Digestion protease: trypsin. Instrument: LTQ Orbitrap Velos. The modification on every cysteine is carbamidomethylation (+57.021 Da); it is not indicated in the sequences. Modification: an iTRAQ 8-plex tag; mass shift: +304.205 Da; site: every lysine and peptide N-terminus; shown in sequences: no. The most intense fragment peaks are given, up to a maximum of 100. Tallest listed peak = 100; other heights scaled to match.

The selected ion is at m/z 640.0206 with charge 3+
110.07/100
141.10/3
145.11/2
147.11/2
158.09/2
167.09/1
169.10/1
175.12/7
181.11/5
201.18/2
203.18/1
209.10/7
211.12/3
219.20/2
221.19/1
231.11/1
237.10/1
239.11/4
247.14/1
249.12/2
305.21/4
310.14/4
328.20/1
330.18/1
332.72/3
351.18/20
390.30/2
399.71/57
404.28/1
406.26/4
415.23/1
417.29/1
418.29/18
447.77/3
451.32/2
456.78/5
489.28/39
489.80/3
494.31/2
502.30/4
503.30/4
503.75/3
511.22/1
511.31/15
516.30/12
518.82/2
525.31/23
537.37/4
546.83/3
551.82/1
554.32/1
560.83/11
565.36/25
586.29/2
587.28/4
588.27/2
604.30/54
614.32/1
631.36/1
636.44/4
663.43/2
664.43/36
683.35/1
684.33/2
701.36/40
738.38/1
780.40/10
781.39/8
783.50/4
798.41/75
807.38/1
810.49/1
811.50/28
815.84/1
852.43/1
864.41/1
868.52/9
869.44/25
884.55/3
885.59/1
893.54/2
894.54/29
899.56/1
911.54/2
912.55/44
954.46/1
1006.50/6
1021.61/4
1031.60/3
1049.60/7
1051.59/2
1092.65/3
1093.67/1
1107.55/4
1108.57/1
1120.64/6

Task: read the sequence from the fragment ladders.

Charge 3+ and m/z 640.0206 put the neutral mass of the precursor at 1917.040 Da.

y ladder, read from the C-terminal end, beginning with water plus a proton (19.018):
y1 175.12: +156.10 = R
y? 489.28: +314.16 = a gap, left open
y? 604.30: +115.02 = a mass that would fit D
y? 701.36: +97.06 = P
y? 798.41: +97.05 = P
y? 869.44: +71.03 = A
y? 1006.50: +137.06 = H
y? 1107.55: +101.05 = T
Gap from the last y ion to MH+: 810.50 = a gap, left open

Series: b; read from: N-terminus; start: a proton (1.007):
b1 418.29: +417.28 = L/I with the terminal +304.21
b2 565.36: +147.07 = F
b3 664.43: +99.07 = V
b4 811.50: +147.07 = F
b5 912.55: +101.05 = T
b6 1049.60: +137.05 = H
b7 1120.64: +71.04 = A

Combined: LFVFTHAPP[115.02 Da][314.16 Da]R. These steps give only the mass of each gap. L = Leu or Ile.

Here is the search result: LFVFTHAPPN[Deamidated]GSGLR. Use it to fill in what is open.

N[Deamidated] accounts for the 115.02 gap (calc. 115.027).
GSGL accounts for the 314.16 gap (calc. 314.159).
Total: 1917.042 Da calculated, 1917.040 Da from the precursor.

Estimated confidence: very strong
Peak assignments:
  110.07 H immonium
  141.10 AP-CO internal
  158.09 y1-NH3
  169.10 AP internal
  175.12 y1
  181.11 HA-CO internal
  209.10 HA internal
  211.12 TH-CO internal
  231.11 FT-H2O internal
  239.11 TH internal
  247.14 FV internal
  249.12 FT internal
  310.14 PPN[Deamidated] internal
  328.20 y3-NH3
  351.18 y7^2
  390.30 a1
  399.71 y8^2
  415.23 y4-NH3
  418.29 b1
  489.28 y5
  503.75 y10^2
  511.22 PPN[Deamidated]GSG internal
  516.30 b6-H2O^2
  525.31 b6^2
  537.37 a2
  551.82 b7-H2O^2
  560.83 b7^2
  565.36 b2
  586.29 y6-H2O
  587.28 y6-NH3
  604.30 y6
  636.44 a3
  664.43 b3
  684.33 y7-NH3
  701.36 y7
  780.40 y8-H2O
  783.50 a4
  798.41 y8
  811.50 b4
  852.43 y9-NH3
  869.44 y9
  884.55 a5
  894.54 b5-H2O
  912.55 b5
  1006.50 y10
  1021.61 a6
  1031.60 b6-H2O
  1049.60 b6
  1092.65 a7
  1107.55 y11
  1120.64 b7